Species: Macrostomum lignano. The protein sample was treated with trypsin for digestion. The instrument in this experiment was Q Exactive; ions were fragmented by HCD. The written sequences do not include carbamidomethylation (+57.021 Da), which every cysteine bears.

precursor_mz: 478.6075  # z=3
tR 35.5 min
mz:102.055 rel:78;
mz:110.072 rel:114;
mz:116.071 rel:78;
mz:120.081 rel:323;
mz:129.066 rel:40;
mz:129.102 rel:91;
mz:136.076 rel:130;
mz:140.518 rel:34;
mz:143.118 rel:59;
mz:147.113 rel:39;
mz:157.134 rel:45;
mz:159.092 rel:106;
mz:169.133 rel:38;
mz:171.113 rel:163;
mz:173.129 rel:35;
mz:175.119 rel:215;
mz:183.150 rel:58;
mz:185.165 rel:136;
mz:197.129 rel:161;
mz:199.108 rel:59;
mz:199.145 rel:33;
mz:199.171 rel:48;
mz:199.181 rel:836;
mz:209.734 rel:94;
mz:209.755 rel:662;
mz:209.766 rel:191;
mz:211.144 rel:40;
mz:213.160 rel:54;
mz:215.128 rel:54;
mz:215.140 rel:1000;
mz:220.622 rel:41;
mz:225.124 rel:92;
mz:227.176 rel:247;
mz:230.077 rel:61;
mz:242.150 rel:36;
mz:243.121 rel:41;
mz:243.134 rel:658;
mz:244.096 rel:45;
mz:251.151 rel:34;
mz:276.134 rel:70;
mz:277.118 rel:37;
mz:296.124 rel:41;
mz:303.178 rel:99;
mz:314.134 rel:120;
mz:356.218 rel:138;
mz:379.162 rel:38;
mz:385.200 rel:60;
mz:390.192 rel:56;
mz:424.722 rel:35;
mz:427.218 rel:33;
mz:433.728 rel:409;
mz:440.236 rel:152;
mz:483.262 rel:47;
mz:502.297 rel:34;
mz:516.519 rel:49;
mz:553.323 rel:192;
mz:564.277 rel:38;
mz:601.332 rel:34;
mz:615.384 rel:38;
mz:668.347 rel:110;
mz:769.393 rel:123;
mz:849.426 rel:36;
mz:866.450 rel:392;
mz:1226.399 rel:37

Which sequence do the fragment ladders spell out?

Precursor record: m/z 478.6075 | charge 3+ | neutral mass 1432.801 Da.

Take water plus a proton (19.018) as the start and read the y series from the C-terminus:
y1 175.119: +156.101 = R
y2 303.178: +128.059 = Q
y3 440.236: +137.058 = H
y4 553.323: +113.087 = L/I
y5 668.347: +115.024 = D
y6 769.393: +101.046 = T
y7 866.450: +97.057 = P
Step from the last y ion to MH+: 567.36 = unidentified residues

b series, read from the N-terminus, beginning at a proton (1.007):
b2 227.176: +226.169 = perhaps L/I + L/I
b3 356.218: +129.042 = E

The complement of y 866.450 lies 212.15 from b 356.218: a gap, perhaps L/I + V

So far the sequence reads [226.169]E[212.15]PTDLHQR, with masses in place of the unread parts. L is written for L/I.

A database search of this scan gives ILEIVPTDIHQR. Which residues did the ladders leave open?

226.169: IL, 226.168 by calculation
212.15: IV, 212.152 by calculation
Its calculated mass is 1432.804 Da, and the precursor gives 1432.801.

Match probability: 0.99
Peak identities: 102.055 immonium E, 110.072 immonium H, 175.119 y1+, 199.181 a2+, 220.622 y3++, 227.176 b2+, 296.124 int(PTD-H2O), 303.178 y2+, 314.134 int(PTD), 356.218 b3+, 385.200 y6++, 424.722 y7-H2O++, 427.218 int(PTDI), 433.728 y7++, 440.236 y3+, 483.262 y8++, 553.323 y4+, 564.277 int(PTDIH), 668.347 y5+, 769.393 y6+, 849.426 y7-NH3+, 866.450 y7+